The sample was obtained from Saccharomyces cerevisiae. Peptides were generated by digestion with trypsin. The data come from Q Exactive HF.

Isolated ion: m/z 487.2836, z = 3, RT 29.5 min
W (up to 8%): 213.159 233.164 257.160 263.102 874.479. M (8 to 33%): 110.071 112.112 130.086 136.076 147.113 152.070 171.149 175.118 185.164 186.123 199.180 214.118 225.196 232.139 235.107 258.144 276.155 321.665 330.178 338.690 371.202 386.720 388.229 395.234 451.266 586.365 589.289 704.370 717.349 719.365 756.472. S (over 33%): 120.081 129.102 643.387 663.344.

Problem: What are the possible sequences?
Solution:
#1 KKDQGFLGVVNVR: 99%

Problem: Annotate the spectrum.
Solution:
immonium F 120.081
b2++ 129.102
y1 175.118
internal-VN-CO 186.123
internal-VN 214.118
y2-NH3 257.160
y3-NH3 371.202
y3 388.229
y5 586.365
y6 643.387
b6 704.370
y7 756.472
b8 874.479

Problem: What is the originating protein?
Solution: E3 ubiquitin-protein ligase RSP5 (RSP5, P39940), residues 78 to 90.

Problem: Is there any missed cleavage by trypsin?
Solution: 2 altogether: after K1 and K2.